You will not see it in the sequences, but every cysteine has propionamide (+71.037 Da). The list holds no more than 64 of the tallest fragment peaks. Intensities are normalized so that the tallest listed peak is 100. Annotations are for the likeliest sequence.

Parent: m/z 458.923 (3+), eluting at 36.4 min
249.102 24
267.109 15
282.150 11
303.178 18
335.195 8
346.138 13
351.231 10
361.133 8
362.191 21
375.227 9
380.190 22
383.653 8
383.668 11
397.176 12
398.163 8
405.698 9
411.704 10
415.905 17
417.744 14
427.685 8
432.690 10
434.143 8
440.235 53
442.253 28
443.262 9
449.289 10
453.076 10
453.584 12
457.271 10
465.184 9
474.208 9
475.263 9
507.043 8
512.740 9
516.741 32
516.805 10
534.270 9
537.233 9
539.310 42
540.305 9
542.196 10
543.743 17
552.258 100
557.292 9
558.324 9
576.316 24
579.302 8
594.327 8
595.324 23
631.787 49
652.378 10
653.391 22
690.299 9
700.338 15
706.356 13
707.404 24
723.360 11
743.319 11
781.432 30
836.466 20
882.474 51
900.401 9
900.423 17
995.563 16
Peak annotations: y2 +QR at 303.18, y3 +H at 440.24, y4 +V at 539.31, y5 +L at 652.38, y6 +E at 781.43, y7 +T at 882.47, y8 +I at 995.56, y10+++ +HL at 415.91, b2 +EH at 267.11, b3 +L at 380.19, b5 +IT at 594.33, b6 +E at 723.36, b6++ at 362.19, b7 +L at 836.47, b2-H2O at 249.10, b4-H2O at 475.26, b5-H2O at 576.32
Sequence: EHLITELVHQR
ID confidence: secure, 99%
Modifications: none; Intensity explained: 36%; Backbone bonds with an ion: 9 of 10; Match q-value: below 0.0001; From protein: Cytoplasmic dynein 1 heavy chain 1 (DYNC1H1, Q14204); Position in protein: 1809-1819; Protein's organism: Homo sapiens; Observed mass: 1373.747 Da; Specificity: one end was not made by the enzyme

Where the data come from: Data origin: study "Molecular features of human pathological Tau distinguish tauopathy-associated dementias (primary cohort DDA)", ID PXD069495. Biological source: Homo sapiens. Sample conditions: material: cerebral cortex; clinical group: chronic traumatic encephalopathy; extract: sarkosyl-insoluble fraction. The peptides come from proteins digested with trypsin. MS used: timsTOF Pro.